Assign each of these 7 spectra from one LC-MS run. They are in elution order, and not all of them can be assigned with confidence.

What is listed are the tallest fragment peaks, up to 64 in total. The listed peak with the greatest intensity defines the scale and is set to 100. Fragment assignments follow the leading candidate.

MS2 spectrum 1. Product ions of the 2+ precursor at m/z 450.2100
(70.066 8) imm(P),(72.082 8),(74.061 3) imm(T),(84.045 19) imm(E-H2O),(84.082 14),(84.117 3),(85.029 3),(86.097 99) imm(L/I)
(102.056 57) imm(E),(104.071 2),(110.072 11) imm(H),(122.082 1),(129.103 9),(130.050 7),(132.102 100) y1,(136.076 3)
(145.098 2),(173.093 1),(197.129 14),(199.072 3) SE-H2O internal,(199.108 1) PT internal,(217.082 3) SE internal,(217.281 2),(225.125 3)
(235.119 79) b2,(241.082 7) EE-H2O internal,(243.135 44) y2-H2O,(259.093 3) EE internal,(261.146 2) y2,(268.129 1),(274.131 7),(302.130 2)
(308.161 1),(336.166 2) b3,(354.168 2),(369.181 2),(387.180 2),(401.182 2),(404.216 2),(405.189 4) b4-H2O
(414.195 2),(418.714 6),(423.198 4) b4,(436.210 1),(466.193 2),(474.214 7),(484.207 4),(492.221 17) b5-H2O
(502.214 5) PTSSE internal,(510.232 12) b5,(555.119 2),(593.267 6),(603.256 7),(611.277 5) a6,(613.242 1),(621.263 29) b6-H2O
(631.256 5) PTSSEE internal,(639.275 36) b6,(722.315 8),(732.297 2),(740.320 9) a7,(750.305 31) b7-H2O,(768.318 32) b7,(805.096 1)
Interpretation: HPTSSEEL
Posterior probability: 95%
Could also be: none found
Molecular formula: C37H58N10O16
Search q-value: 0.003

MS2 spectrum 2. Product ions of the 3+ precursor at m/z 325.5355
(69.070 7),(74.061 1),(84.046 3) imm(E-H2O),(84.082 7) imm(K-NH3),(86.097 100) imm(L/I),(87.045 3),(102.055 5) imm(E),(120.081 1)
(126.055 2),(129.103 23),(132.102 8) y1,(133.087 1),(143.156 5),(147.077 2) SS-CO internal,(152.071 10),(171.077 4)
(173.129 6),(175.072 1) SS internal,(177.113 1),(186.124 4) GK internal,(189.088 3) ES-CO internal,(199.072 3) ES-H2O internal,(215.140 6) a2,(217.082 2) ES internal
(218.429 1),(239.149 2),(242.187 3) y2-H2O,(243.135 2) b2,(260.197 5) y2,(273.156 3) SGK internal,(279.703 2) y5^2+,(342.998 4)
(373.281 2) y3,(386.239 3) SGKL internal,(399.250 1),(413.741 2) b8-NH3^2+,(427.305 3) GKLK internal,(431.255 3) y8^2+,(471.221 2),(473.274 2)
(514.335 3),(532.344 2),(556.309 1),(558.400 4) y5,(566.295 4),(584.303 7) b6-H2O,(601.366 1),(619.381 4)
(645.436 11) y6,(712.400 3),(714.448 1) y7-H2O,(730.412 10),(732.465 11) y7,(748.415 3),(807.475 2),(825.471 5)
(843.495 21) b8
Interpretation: IESSGKLKI
Posterior probability: 90%
Could also be: LESLSGKKL [5%]
Molecular formula: C43H79N11O14
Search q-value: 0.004

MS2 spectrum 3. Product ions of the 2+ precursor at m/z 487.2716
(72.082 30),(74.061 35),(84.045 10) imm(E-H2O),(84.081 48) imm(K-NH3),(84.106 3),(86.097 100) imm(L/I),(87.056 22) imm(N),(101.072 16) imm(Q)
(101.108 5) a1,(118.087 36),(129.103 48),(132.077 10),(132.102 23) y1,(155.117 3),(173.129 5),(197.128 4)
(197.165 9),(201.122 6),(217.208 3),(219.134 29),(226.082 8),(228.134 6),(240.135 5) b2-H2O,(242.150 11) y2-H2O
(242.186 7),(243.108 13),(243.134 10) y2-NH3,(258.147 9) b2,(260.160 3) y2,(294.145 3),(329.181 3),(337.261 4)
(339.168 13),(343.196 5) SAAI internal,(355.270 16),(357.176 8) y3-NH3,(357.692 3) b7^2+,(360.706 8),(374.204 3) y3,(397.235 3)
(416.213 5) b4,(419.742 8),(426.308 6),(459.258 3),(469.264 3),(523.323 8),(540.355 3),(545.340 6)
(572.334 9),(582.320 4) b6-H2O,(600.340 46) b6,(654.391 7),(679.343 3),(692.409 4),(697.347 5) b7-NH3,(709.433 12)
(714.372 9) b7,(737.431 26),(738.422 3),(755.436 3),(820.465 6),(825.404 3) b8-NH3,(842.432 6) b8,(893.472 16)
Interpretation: KESAAINQI
Posterior probability: 90%
Could also be: none found
Molecular formula: C41H72N12O15
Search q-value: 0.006

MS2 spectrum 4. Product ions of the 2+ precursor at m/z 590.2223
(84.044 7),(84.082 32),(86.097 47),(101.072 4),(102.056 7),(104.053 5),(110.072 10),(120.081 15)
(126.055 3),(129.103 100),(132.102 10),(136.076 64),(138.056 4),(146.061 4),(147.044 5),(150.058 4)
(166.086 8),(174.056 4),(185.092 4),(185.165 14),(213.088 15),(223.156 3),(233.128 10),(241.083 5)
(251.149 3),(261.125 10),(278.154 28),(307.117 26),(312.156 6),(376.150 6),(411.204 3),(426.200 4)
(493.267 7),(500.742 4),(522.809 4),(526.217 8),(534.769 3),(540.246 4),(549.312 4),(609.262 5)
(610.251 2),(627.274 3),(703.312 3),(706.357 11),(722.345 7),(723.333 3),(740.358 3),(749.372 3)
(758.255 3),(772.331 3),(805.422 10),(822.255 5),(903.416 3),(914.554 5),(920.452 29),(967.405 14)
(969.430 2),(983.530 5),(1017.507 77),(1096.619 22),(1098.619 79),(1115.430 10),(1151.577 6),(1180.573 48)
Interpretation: unknown
Part of the spectrum fits: YPDVNNSIKM, charge 2, m/z 590.79; its peaks: 150.058 (y1), 261.125 (b2), 278.154 (y2), 376.150 (b3), 706.357 (y6), 805.422 (y7), 903.416 (b8), 920.452 (y8), 1017.507 (y9)

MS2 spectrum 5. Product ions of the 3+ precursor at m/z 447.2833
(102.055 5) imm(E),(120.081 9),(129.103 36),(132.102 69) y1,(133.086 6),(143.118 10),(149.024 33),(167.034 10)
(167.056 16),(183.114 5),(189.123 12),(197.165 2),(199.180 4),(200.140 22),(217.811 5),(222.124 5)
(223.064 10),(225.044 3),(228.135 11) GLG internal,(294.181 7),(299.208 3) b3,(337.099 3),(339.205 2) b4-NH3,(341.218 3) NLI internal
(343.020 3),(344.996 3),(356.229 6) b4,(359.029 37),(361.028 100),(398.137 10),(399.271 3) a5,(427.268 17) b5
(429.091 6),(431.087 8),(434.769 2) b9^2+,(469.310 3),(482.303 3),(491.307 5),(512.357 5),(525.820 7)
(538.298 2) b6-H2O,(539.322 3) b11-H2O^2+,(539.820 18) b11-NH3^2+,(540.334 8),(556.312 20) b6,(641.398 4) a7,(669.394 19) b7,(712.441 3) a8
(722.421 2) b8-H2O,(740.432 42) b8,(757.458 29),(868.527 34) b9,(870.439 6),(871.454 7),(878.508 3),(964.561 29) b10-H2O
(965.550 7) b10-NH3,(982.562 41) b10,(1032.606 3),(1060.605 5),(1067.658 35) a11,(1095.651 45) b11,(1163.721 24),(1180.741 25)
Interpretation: KGLGAEIAKNLIL
Posterior probability: 99%
Could also be: none found
Molecular formula: C61H110N16O17
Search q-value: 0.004

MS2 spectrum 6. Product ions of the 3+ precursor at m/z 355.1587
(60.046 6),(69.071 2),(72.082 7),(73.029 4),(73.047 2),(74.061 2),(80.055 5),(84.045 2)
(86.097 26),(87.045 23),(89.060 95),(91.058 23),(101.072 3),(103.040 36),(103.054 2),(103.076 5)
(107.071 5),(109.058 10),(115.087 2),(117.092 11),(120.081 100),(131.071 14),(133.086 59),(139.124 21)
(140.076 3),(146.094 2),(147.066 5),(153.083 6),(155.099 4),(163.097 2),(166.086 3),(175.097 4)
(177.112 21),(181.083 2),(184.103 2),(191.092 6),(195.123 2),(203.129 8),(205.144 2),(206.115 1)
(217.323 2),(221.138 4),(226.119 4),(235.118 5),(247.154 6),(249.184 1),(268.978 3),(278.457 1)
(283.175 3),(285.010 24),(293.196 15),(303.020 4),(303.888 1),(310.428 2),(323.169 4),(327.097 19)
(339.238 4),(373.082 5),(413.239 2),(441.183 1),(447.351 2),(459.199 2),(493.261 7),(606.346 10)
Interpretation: unassigned

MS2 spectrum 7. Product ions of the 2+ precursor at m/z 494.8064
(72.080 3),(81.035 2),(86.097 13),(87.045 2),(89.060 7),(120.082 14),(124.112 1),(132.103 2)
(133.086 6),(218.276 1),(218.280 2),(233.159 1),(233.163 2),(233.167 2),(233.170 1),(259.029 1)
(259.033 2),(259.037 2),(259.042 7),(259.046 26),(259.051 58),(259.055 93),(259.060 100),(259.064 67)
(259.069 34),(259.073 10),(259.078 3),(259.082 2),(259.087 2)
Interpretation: unknown

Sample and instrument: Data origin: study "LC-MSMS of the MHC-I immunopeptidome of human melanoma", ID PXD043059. The biological source of the sample is Homo sapiens. Experimental condition: extract: MHC class I immunoprecipitated peptides. Take into account that no protease digestion was applied to these peptides. Spectra were acquired on orbitrap.